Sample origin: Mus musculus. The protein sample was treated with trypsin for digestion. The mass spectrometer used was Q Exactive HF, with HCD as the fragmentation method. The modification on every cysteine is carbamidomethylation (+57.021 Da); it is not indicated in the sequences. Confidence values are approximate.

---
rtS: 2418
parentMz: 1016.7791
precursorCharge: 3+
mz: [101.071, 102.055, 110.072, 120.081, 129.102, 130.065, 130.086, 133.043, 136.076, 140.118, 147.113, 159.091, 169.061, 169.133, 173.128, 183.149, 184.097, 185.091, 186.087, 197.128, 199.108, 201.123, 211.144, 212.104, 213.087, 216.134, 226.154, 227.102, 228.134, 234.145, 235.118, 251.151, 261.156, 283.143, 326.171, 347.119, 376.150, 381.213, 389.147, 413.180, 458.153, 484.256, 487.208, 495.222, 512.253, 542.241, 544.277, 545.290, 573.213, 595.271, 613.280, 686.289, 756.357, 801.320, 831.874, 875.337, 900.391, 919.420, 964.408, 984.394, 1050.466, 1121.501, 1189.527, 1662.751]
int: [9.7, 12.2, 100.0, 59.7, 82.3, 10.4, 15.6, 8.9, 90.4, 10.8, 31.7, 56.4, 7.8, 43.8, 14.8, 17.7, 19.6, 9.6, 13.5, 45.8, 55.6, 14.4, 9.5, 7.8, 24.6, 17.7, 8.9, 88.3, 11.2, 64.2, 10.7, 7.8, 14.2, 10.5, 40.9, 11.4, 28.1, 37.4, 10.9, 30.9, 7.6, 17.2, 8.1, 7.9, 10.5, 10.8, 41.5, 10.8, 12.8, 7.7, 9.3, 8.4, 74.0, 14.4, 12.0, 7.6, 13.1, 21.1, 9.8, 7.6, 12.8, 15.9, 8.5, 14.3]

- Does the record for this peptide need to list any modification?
  Yes, the peptide has succinylation on K14.

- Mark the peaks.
  imm(H) = 110.072; imm(Y) = 136.076; int. PE = 227.102; y1-H2O = 129.102; y6 = 756.357; y2 = 234.145; imm(F) = 120.081; imm(W) = 159.091; int. PE-CO = 199.108; b2 = 197.128; a2 = 169.133; y4 = 544.277; b3 = 326.171; y3 = 381.213; y1 = 147.113; int. PEW = 413.180; int. YPD = 376.150; int. PD = 213.087; y7 = 919.420; y2-H2O = 216.134; a4 = 484.256; y9 = 1121.501; y1-NH3 = 130.086; int. PEWCLD = 801.320; y13 = 1662.751; b7 = 900.391; int. PEWC = 573.213; y8 = 1050.466; imm(E) = 102.055; y13++ = 831.874; int. WC = 347.119; int. CLD = 389.147; int. HP = 235.118; b4 = 512.253; int. PS = 185.091; int. PSEK(+100.02)A = 613.280; imm(C(cam)) = 133.043; int. YWH = 487.208

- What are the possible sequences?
  1. VPEWCLDYWHPSEK(+100.02)AMYPDYFSK (99%)

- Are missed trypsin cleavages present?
  Count: 0.

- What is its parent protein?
  NADH dehydrogenase [ubiquinone] 1 beta subcomplex subunit 9 (Ndufb9, Q9CQJ8), residues 99 to 121.

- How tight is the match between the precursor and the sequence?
  By calculation the m/z is 1016.7788, which means an error of +0.3 ppm.

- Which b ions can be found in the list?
  b2, b3, b4 and b7.